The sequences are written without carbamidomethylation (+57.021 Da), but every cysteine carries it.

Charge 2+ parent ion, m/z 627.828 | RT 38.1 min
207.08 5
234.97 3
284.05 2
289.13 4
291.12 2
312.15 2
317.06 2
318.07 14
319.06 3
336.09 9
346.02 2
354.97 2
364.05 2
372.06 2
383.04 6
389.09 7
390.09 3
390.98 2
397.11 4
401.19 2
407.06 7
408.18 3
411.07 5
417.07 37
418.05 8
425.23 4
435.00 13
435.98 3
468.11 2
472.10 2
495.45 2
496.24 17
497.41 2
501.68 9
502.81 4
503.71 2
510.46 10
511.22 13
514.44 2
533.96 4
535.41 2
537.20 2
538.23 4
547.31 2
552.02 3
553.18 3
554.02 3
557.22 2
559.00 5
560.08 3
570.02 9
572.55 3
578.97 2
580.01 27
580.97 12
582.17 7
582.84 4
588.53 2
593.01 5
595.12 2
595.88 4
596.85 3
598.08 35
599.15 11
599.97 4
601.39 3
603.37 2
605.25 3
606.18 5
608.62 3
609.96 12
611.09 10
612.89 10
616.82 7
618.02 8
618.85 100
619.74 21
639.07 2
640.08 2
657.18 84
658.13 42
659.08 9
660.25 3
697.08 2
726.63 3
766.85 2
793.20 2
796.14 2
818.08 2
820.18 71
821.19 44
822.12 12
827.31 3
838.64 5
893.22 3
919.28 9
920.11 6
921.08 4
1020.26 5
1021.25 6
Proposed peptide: YATVYPTGINR
Match confidence: 0.99
Molecular formula: C57H87N15O17
Share of listed intensity explained: 63%
Cleavages seen: 5 of 10
Measured neutral mass: 1253.641 Da
Stretches of unproven order: Y1-A2, P6-T7, G8-R11
Matched peaks: 657.18 is y6, 820.18 is y7, 919.28 is y8, 1020.26 is y9, 510.46 is y9++, 234.97 is b2, 336.09 is b3, 435.00 is b4, 598.08 is b5, 796.14 is b7, 501.68 is y9-H2O++, 318.07 is b3-H2O, 417.07 is b4-H2O, 580.01 is b5-H2O, 407.06 is a4, 618.85 is precursor-H2O++, 418.05 is b4-H2O iso1, 435.98 is b4 iso1, 580.97 is b5-H2O iso1, 599.15 is b5 iso1, 658.13 is y6 iso1, 821.19 is y7 iso1, 920.11 is y8 iso1

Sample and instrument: Protease: trypsin. MS2 fragmentation method: CID. Expect fragment mass errors of up to 0.5 m/z.